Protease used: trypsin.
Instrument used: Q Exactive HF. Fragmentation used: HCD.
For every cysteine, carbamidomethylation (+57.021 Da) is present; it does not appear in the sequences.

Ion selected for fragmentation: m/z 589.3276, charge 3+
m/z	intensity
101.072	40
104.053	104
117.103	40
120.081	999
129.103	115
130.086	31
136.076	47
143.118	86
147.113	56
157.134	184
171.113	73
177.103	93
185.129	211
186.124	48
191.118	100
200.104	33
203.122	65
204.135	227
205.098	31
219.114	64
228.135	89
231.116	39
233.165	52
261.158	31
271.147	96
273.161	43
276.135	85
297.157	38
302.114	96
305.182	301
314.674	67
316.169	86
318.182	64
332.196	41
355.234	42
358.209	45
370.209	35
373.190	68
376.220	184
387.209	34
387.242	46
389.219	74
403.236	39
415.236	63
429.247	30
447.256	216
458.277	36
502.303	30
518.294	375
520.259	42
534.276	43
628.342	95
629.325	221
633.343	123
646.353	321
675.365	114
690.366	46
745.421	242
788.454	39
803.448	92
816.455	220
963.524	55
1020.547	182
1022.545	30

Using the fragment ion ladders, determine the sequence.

Taking the precursor at m/z 589.3276 with its charge of 3+, we get a neutral mass of 1764.961 Da.

y series from the C-terminal end, starting value H2O + H+ (19.018):
y1 147.113: +128.095 = K
y2 204.135: +57.022 = G
y3 305.182: +101.047 = T
y4 376.220: +71.038 = A
y5 447.256: +71.036 = A
y6 518.294: +71.038 = A
y7 646.353: +128.059 = Q
y8 745.421: +99.068 = V
y9 816.455: +71.034 = A
y10 963.524: +147.069 = F
y11 1020.547: +57.023 = G
From the final y ion to the full peptide (MH+): 745.42 = a gap that this step does not resolve

The b series is read from the N-terminus and starts from a proton (1.007):
b2 185.129: +184.122 = a mass that would fit A + L/I
b3 316.169: +131.040 = M
b4 415.236: +99.067 = V
b6 633.343: +218.107 = a mass that would fit A + F
b8 803.448: +170.105 = a mass that would fit A + V, or G + L/I

Across the two ladders, b 633.343 to the complement of y 1020.547: 113.09 = L/I

Reading, N- to C-terminus: {184.122}MV{218.107}LGFAVQAAATGK (unresolved stretches are given as masses). Each L may be isoleucine.

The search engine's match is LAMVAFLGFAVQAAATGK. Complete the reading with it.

184.122 = LA (calculated 184.121)
218.107 = AF (calculated 218.106)
Calculated mass 1764.960 Da; observed 1764.961 Da.

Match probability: 99%
Matched peaks: 101.072 immonium Q; 104.053 immonium M; 120.081 immonium F; 129.103 y1-H2O; 130.086 y1-NH3; 143.118 internal-VA-CO; 147.113 y1; 157.134 a2; 171.113 internal-VA; 177.103 internal-GF-CO; 185.129 b2; 186.124 y2-H2O; 191.118 internal-AF-CO; 200.104 internal-QA; 203.122 internal-MV-CO; 204.135 y2; 205.098 internal-GF; 219.114 internal-AF; 228.135 internal-VQ; 231.116 internal-MV; 233.165 internal-FL-CO; 261.158 internal-FL; 276.135 internal-GFA; 305.182 y3; 314.674 y7-H2O²⁺; 316.169 b3; 318.182 internal-VAF; 332.196 internal-AFL; 358.209 y4-H2O; 370.209 internal-AVQA; 373.190 internal-AMVA; 376.220 y4; 387.242 a4; 389.219 internal-AFLG; 415.236 b4; 429.247 y5-H2O; 447.256 y5; 518.294 y6; 628.342 y7-H2O; 629.325 y7-NH3; 633.343 b6; 646.353 y7; 745.421 y8; 803.448 b8; 816.455 y9; 963.524 y10; 1020.547 y11